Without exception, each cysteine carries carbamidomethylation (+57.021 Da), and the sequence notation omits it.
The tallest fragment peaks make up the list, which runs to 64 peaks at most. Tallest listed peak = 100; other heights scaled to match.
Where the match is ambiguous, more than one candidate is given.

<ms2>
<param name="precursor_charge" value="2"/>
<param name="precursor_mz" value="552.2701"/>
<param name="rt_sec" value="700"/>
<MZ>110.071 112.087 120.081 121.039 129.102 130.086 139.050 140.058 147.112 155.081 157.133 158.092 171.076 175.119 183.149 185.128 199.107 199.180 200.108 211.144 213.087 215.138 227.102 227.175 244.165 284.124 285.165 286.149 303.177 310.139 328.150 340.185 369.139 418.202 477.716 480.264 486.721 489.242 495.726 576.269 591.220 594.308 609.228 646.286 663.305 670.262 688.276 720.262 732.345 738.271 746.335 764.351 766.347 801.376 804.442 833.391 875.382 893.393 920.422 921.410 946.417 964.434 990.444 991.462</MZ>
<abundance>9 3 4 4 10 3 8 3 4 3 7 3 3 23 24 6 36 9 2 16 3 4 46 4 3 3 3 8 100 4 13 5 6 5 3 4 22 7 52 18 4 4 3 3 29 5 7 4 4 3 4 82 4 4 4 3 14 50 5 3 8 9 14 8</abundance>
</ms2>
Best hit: LPETSSADQR
ID confidence: 0.99
PTMs: none
Error: +0.2 ppm
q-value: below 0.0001
Precursor neutral mass: 1102.526 Da
Fragment annotation: imm. R-NH3 (112.087); y1-NH3 (158.092); y1 (175.119); a2 (183.149); PE-CO internal (199.107); b2 (211.144); PE internal (227.102); y2-H2O (285.165); y2-NH3 (286.149); y2 (303.177); PET-H2O internal (310.139); PET internal (328.150); b3 (340.185); y3 (418.202); y9-H2O++ (486.721); y4 (489.242); y9++ (495.726); y5 (576.269); y6 (663.305); y7-H2O (746.335); y7 (764.351); y8-H2O (875.382); y8 (893.393); y9 (990.444)

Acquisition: Protease used: trypsin. For these measurements the instrument was Q Exactive and fragmentation was done by HCD.